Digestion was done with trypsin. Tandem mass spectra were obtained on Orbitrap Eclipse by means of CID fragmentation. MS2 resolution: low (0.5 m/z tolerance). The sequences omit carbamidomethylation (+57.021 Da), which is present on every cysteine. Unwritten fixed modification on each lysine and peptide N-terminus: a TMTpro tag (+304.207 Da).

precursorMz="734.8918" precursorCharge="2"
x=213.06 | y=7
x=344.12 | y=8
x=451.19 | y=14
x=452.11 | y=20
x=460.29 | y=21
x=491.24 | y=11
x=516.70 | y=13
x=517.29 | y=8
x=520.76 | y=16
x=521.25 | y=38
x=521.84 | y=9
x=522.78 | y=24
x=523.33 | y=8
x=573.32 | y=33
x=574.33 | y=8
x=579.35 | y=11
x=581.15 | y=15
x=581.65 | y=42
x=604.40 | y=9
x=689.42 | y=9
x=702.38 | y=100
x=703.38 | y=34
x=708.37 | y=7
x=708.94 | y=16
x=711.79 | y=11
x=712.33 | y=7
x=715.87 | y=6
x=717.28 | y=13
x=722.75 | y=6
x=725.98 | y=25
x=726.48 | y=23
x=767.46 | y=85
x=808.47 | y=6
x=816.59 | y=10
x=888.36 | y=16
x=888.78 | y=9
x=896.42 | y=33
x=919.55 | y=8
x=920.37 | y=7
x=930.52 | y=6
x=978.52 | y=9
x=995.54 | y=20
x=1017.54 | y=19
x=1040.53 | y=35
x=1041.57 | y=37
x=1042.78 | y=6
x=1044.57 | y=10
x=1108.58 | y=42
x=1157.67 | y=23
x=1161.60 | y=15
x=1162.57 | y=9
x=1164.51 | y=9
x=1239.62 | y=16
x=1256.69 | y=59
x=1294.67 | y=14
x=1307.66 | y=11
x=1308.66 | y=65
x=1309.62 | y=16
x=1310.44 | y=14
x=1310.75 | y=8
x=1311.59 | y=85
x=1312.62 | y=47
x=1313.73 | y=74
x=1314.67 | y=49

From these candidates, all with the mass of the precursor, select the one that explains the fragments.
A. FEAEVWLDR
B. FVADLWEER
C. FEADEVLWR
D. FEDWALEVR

C
Matching b and y ions: 5 for A, 3 for B, 11 for C and 6 for D.

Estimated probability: 99%
Annotated peaks:
* 344.12 = y2-NH3
* 573.32 = y4
* 574.33 = y4 13C
* 702.38 = y5
* 703.38 = y5 13C
* 725.98 = precursor-H2O^2
* 767.46 = b4
* 888.36 = y7
* 896.42 = b5
* 995.54 = b6
* 1017.54 = y8
* 1108.58 = b7
* 1294.67 = b8